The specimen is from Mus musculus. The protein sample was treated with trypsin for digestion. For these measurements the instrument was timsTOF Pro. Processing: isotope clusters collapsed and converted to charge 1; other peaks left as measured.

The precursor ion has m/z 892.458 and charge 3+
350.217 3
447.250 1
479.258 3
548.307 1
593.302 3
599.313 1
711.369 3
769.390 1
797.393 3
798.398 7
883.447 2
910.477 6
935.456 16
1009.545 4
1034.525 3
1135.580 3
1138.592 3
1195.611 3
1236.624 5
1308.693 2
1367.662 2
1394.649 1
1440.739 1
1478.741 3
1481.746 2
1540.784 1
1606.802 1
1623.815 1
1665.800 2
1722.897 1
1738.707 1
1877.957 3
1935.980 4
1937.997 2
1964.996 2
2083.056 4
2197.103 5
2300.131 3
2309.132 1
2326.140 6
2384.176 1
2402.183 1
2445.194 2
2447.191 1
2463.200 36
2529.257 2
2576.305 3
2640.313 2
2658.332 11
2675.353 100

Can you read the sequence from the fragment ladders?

A precursor at m/z 892.458 with charge 3+ means a neutral mass of 2674.352 Da.

Take water plus a proton (19.018) as the start and read the y series from the C-terminus:
y(n) 447.250: +428.232 = a stretch that the mass alone does not identify
y(n) 548.307: +101.057 = T
y(n) 711.369: +163.062 = Y
y(n) 798.398: +87.029 = S
y(n) 935.456: +137.058 = H
y(n) 1034.525: +99.069 = V
y(n) 1135.580: +101.055 = T
y(n) 1236.624: +101.044 = T
y(n) 1367.662: +131.038 = M
y(n) 1935.980: +568.318 = a stretch that the mass alone does not identify
y(n) 2083.056: +147.076 = F
y(n) 2197.103: +114.047 = N
y(n) 2326.140: +129.037 = E
y(n) 2463.200: +137.060 = H
From the last y ion up to MH+: 212.16 = possibly L/I + V

b series from the N-terminal end, starting value H+ (1.007):
b(n) 350.217: +349.210 = a stretch that the mass alone does not identify
b(n) 479.258: +129.041 = E
b(n) 593.302: +114.044 = N
b(n) 797.393: +204.091 = possibly F + G
b(n) 910.477: +113.084 = L/I
b(n) 1009.545: +99.068 = V
b(n) 1138.592: +129.047 = E
b(n) 1195.611: +57.019 = G
b(n) 1308.693: +113.082 = L/I
b(n) 1540.784: +232.091 = possibly M + T
b(n) 1877.957: +337.173 = a stretch that the mass alone does not identify
b(n) 1964.996: +87.039 = S
b(n) 2300.131: +335.135 = a stretch that the mass alone does not identify
b(n) 2529.257: +229.126 = possibly K + T, or Q + T
Going from the last b ion to the whole peptide (MH+ minus water): 128.09 = K

From b 797.393, y 1935.980 and the neutral mass: 57.01 = G
From b 2300.131, y 447.250 and the neutral mass: 71.01 = A

That gives <gap 212.16>HENFGLVEGLMTTVHSYTA<gap 229.126>K; these steps do not settle the rest. Read L as L or I.

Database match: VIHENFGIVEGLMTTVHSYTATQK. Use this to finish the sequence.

Gap 212.16 -> VI (212.152)
Gap 229.126 -> TQ (229.106)
Whole peptide: calculated 2674.342 Da, measured 2674.352.

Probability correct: 99%
Fragment assignments: prec at 2675.353; y22 at 2463.200; y8 at 935.456; y7 at 798.398; y21 at 2326.140; b8 at 910.477; y20 at 2197.103; y11 at 1236.624; b9 at 1009.545; y18 at 1935.980; y19 at 2083.056; b11 at 1195.611; y10 at 1135.580; y9 at 1034.525; b17 at 1877.957; b3 at 350.217; b10 at 1138.592; y6 at 711.369; b7 at 797.393; b4 at 479.258; b5 at 593.302; y23 at 2576.305; b21 at 2300.131; y16++ at 883.447; b12 at 1308.693; b18 at 1964.996; b23 at 2529.257; y12 at 1367.662; y22-H2O at 2445.194; y14++ at 769.390; b15-H2O at 1623.815; y4 at 447.250; y21-NH3 at 2309.132; b22-NH3 at 2384.176; b16-H2O at 1722.897; y5 at 548.307; b14 at 1540.784